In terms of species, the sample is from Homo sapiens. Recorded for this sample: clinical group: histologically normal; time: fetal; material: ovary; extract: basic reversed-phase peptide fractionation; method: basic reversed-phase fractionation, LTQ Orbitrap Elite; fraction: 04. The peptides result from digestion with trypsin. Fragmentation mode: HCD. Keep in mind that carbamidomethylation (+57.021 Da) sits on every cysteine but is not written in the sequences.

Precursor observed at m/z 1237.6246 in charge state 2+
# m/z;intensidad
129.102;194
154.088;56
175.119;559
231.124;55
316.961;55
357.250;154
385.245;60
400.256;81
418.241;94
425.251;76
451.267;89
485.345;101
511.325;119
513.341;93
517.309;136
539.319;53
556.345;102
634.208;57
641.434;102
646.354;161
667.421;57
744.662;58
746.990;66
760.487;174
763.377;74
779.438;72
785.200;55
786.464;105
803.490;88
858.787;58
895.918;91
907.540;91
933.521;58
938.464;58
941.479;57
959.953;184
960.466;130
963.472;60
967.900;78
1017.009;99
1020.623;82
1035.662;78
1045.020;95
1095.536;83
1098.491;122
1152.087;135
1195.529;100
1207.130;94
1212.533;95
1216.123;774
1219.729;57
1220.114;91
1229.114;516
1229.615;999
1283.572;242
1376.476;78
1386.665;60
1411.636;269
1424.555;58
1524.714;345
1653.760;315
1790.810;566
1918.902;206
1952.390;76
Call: [Carbamyl]-KLTGIKHELQANCYEEVKDR
How sure: 0.99
Other candidates: n/a
Mods: carbamylation on the N-terminus
Formula: C105H172N32O35S
Precursor mass error: -1.5 ppm
Intensity explained: 61%
Bond coverage: 16 of 19
Measured neutral mass: 2473.235 Da
Fragment matches:
1229.615 parent-NH3(2+) iso1
1790.810 y14
175.119 y1
1229.114 parent-NH3(2+)
1524.714 y12
1653.760 y13
1411.636 y11
1283.572 y10
1918.902 y15
959.953 y15(2+)
646.354 y5
517.309 y4
1152.087 y19(2+)
1098.491 y8
556.345 b5
1045.020 y17(2+)
1212.533 y9
418.241 y3
895.918 y14(2+)
803.490 b7-H2O
1095.536 y18(2+)
400.256 internal TGIK
425.251 b4-H2O
385.245 internal LTGI
938.464 y7
933.521 b8-NH3
667.421 b6-NH3
539.319 b5-NH3